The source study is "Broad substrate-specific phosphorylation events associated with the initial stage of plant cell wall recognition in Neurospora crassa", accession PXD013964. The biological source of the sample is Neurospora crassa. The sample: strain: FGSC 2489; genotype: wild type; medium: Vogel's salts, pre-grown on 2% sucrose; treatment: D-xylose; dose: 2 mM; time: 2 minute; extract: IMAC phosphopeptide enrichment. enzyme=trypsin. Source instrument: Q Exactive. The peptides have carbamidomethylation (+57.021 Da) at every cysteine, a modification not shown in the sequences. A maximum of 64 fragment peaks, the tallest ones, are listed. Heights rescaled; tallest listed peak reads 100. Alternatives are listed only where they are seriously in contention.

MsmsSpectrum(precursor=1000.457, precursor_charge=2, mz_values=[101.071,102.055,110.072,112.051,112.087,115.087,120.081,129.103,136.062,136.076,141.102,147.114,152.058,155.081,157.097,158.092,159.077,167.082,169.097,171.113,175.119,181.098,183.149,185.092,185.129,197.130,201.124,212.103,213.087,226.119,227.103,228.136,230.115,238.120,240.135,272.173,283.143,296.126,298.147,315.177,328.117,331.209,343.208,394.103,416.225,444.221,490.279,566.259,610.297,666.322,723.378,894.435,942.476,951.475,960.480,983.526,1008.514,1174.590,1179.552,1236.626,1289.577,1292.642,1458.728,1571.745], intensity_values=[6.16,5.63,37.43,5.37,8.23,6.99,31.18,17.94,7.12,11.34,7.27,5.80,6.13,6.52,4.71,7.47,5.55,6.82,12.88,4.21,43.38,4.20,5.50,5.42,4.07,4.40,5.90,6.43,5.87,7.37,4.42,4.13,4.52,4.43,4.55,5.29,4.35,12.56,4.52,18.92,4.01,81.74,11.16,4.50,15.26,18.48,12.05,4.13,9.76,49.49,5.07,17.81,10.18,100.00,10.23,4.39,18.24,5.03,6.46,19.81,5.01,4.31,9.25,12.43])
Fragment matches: imm(E) = 102.055 | imm(R-NH3) = 112.087 | int(GV-CO) = 129.103 | imm(Y) = 136.076 | int(GV) = 157.097 | y1-NH3 = 158.092 | b2 = 159.077 | int(LG) = 171.113 | y1 = 175.119 | int(EP) = 227.103 | b3-NH3 = 298.147 | b3 = 315.177 | y3 = 331.209 | int(EPS[Phospho]) = 394.103 | a4 = 416.225 | b4 = 444.221 | b11^2 = 610.297 | y6 = 666.322 | b7-H3PO4 = 723.378 | y8 = 894.435 | precursor-H3PO4^2 = 951.475 | b10-H3PO4 = 1008.514 | y11 = 1179.552 | b12-H3PO4 = 1236.626 | y12 = 1292.642 | y14-H3PO4 = 1458.728 | b15-H3PO4 = 1571.745
Peptide candidates:
  GTREPS[Phospho]LGLDLDYGDGVR, 0.99
PTMs: phosphorylation on S6; Elemental formula: C81H131N24O33P; Bond coverage: 10 of 17; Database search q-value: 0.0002; Protein: Double-strand-break repair protein rad21 (NCU03291, Q7SDW4); Protein's organism: Neurospora crassa